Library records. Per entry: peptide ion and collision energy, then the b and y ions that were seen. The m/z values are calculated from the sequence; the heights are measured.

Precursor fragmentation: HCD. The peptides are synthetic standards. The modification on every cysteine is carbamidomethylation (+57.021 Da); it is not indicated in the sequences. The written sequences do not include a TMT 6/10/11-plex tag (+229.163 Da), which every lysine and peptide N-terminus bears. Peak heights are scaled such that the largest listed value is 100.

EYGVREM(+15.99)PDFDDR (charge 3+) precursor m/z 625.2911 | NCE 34
-----
[175.1190, 26] (y1)
[290.1459, 58] (y2)
[359.2128, 4] (b1)
[382.6641, 2] (y6 2+)
[417.7372, 4] (b5 2+)
[482.2585, 2] (b6 2+)
[522.2761, 1] (b2)
[552.2413, 10] (y4)
[555.7762, 3] (b7 2+)
[579.2976, 4] (b3)
[604.3026, 100] (b8 2+)
[661.8160, 7] (b9 2+)
[678.3660, 3] (b4)
[764.3210, 6] (y6)
[792.8637, 14] (b11 2+)
[850.3772, 3] (b12 2+)
-----

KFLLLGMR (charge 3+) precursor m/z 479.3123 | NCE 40
-----
[175.1190, 100] (y1)
[294.2177, 13] (b1 2+)
[363.1809, 6] (y3)
[367.7519, 17] (b2 2+)
[424.2939, 43] (b3 2+)
[476.2650, 8] (y4)
[480.8360, 32] (b4 2+)
[537.3780, 15] (b5 2+)
[565.8887, 27] (b6 2+)
[589.3490, 8] (y5)
[631.4090, 15] (b7 2+)
[702.4331, 6] (y6)
[847.5806, 3] (b3)
[849.5015, 11] (y7)
[960.6647, 3] (b4)
-----

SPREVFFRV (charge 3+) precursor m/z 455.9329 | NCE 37
-----
[118.0863, 9] (y1)
[274.1874, 6] (y2)
[284.6657, 5] (y4 2+)
[285.6817, 46] (b3 2+)
[317.2022, 88] (b1)
[350.2030, 25] (b4 2+)
[399.7372, 35] (b5 2+)
[421.2558, 39] (y3)
[473.2714, 92] (b6 2+)
[476.7718, 4] (y7 2+)
[525.2982, 17] (y8 2+)
[546.8056, 51] (b7 2+)
[568.3242, 100] (y4)
[667.3926, 29] (y5)
[796.4352, 24] (y6)
[798.4671, 3] (b5)
[945.5355, 3] (b6)
-----

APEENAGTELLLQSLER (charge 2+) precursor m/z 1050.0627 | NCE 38
-----
[175.1190, 32] (y1)
[301.2073, 100] (b1)
[304.1616, 4] (y2)
[398.2601, 3] (b2)
[417.2456, 4] (y3)
[504.2776, 10] (y4)
[527.3027, 12] (b3)
[632.3362, 7] (y5)
[656.3453, 10] (b4)
[745.4203, 8] (y6)
[770.3882, 9] (b5)
[841.4253, 5] (b6)
[858.5043, 6] (y7)
[898.4468, 4] (b7)
[899.9627, 2] (y16 2+)
[971.5884, 10] (y8)
[999.4944, 2] (b8)
[1100.6310, 4] (y9)
[1128.5371, 9] (b9)
[1201.6787, 2] (y10)
[1241.6211, 6] (b10)
[1258.7002, 9] (y11)
[1329.7373, 6] (y12)
[1354.7052, 3] (b11)
[1443.7802, 7] (y13)
[1467.7892, 1] (b12)
[1572.8228, 3] (y14)
[1798.9181, 7] (y16)
-----

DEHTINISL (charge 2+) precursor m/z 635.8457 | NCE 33
-----
[110.0706, 1] (immonium H)
[132.1019, 1] (y1)
[219.1339, 5] (y2)
[332.2180, 1] (y3)
[345.1971, 4] (b1)
[356.6768, 30] (b4 2+)
[413.2188, 14] (b5 2+)
[470.2403, 100] (b6 2+)
[474.2397, 3] (b2)
[526.7823, 21] (b7 2+)
[570.2983, 3] (b8 2+)
[611.2986, 11] (b3)
[712.3463, 12] (b4)
[797.4516, 2] (y7)
[825.4304, 9] (b5)
[939.4733, 7] (b6)
-----

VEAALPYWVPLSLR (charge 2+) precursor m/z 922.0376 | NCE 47
-----
[175.1190, 50] (y1)
[288.2030, 9] (y2)
[329.2386, 52] (b1)
[375.2350, 7] (y3)
[458.2812, 99] (b2)
[488.3191, 2] (y4)
[529.3184, 96] (b3)
[585.3719, 29] (y5)
[600.3555, 100] (b4)
[684.4403, 7] (y6)
[713.4395, 55] (b5)
[810.4922, 4] (b6)
[870.5196, 4] (y7)
[973.5556, 7] (b7)
[1033.5829, 2] (y8)
[1130.6357, 9] (y9)
[1314.7568, 1] (y11)
[1385.7939, 3] (y12)
[1514.8365, 1] (y13)
-----

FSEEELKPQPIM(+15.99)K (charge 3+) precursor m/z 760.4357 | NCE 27
-----
[367.2276, 4] (y4 2+)
[376.2757, 8] (y1)
[377.2386, 7] (b1)
[464.2707, 2] (b2)
[479.7833, 6] (y6 2+)
[523.3112, 6] (y2)
[593.3132, 4] (b3)
[658.4122, 7] (y7 2+)
[661.3738, 100] (b7 2+)
[709.9002, 4] (b8 2+)
[714.9543, 7] (y8 2+)
[722.3558, 6] (b4)
[733.4479, 28] (y4)
[773.9295, 46] (b9 2+)
[779.4756, 4] (y9 2+)
[843.9969, 5] (y10 2+)
[851.3984, 10] (b5)
[878.9979, 7] (b11 2+)
[908.5182, 2] (y11 2+)
[952.0342, 11] (y12 2+)
[952.5156, 8] (b12 2+)
[958.5593, 29] (y6)
[964.4825, 7] (b6)
[1321.7404, 9] (b7)
-----